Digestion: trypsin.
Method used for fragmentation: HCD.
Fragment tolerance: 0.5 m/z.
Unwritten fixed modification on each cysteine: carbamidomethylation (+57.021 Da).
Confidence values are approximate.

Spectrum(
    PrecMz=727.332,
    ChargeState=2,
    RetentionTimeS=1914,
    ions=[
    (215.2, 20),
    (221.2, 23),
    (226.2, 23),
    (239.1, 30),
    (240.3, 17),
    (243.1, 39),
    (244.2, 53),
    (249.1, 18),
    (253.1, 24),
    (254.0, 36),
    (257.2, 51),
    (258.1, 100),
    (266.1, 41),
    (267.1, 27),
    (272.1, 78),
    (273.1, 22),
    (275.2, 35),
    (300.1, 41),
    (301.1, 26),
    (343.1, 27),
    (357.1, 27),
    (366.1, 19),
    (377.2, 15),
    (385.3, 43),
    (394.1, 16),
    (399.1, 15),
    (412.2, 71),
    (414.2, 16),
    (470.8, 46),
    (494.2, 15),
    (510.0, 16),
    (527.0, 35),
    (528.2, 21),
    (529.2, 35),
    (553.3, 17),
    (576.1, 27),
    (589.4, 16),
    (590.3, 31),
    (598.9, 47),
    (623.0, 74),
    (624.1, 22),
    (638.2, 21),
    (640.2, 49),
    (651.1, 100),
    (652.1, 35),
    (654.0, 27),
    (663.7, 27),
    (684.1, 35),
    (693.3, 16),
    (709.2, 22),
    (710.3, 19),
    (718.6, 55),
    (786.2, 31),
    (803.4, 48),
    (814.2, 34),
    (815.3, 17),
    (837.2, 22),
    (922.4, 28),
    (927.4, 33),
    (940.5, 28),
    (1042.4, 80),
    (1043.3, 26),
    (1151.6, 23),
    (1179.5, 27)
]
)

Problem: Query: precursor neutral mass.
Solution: 1452.649 Da, calculated as (m/z − 1.00728) × 2.

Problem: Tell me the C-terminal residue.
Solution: Lysine [K].

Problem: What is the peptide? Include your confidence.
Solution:
#1 (pyro)-QCLEHYLDHQK (99%)

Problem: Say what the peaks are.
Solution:
* 275.2 = y2 +QK
* 412.2 = y3 +H
* 527.0 = y4 +D
* 640.2 = y5 +L
* 803.4 = y6 +Y
* 940.5 = y7 +H
* 470.8 = y7++
* 272.1 = b2 +(pyro)-QC
* 385.3 = b3 +L
* 651.1 = b5 +EH
* 814.2 = b6 +Y
* 927.4 = b7 +L
* 1042.4 = b8 +D
* 1179.5 = b9 +H
* 590.3 = b9++
* 257.2 = y2-H2O
* 394.1 = y3-H2O
* 922.4 = y7-H2O
* 254.0 = b2-H2O
* 244.2 = a2
* 357.1 = a3
* 718.6 = precursor-H2O++
* 652.1 = b5 M+1
* 815.3 = b6 M+1
* 1043.3 = b8 M+1

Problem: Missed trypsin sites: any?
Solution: No missed sites.

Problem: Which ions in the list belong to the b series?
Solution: b2, b3, b5, b6, b7, b8 and b9.

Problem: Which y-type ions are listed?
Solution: y2, y3, y4, y5, y6 and y7.